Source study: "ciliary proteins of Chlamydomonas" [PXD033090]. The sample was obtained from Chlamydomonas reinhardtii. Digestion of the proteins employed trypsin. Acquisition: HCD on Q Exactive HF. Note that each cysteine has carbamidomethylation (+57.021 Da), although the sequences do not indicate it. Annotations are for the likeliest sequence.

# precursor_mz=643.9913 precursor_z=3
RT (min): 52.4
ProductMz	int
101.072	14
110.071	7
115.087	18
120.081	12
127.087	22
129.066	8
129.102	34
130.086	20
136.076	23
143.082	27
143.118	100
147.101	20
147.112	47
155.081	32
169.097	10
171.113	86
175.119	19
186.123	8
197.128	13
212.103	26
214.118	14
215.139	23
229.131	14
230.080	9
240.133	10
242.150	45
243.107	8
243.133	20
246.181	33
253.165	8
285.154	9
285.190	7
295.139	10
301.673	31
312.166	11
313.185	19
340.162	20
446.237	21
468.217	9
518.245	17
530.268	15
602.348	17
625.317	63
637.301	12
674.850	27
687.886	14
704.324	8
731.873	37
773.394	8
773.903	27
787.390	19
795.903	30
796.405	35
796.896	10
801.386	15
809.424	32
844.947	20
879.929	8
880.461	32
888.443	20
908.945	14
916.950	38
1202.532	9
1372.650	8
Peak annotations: y1 175.119; y4 446.237; y5^2 301.673; y11^2 625.317; y12^2 674.850; y13^2 731.873; y14^2 795.903; y16^2 888.443; y17^2 916.950; b2 155.081; b3 212.103; b4 340.162; b5 468.217; y7-17 801.386; y14-17^2 787.390; y16-17^2 879.929; a2 127.087; a4 312.166; internal GGQ 243.107; imm Q 101.072; imm F 120.081; y14^2 13C 796.405
Proposed peptide: PGGQQNVGNFITDRPSSR
Estimated probability: 99%
Monoisotopic mass: 1928.9453 Da; Mass error: +3.5 ppm; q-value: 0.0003; Species: Chlamydomonas reinhardtii; Observed mass: 1928.952 Da